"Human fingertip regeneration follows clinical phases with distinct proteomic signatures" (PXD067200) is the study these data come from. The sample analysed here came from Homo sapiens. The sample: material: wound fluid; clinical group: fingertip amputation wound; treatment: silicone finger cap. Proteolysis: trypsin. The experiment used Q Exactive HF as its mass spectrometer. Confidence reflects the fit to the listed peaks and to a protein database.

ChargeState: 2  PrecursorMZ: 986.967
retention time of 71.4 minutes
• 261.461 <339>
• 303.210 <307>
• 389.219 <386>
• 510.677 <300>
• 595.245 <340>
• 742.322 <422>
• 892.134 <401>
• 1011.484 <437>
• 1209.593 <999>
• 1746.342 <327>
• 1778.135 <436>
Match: LFQQSC[Carbamidomethyl]PTGLVFSNSC[Carbamidomethyl]K (0.90)
Mods: carbamidomethylation on C6 and carbamidomethylation on C16
Chemical formula: C85H133N23O27S2
Share of listed intensity explained: 55%
Bond coverage: 5 of 16
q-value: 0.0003
Source protein: Chitotriosidase-1 (CHIT1, Q13231)
Protein positions: 445-461
Species: Homo sapiens
Explained peaks:
• 261.461 <339> [n/a]
• 303.210 <307> [n/a]
• 389.219 <386> [b3+]
• 510.677 <300> [n/a]
• 595.245 <340> [y5+]
• 742.322 <422> [y6+]
• 892.134 <401> [n/a]
• 1011.484 <437> [y9+]
• 1209.593 <999> [y11+]
• 1746.342 <327> [n/a]
• 1778.135 <436> [n/a]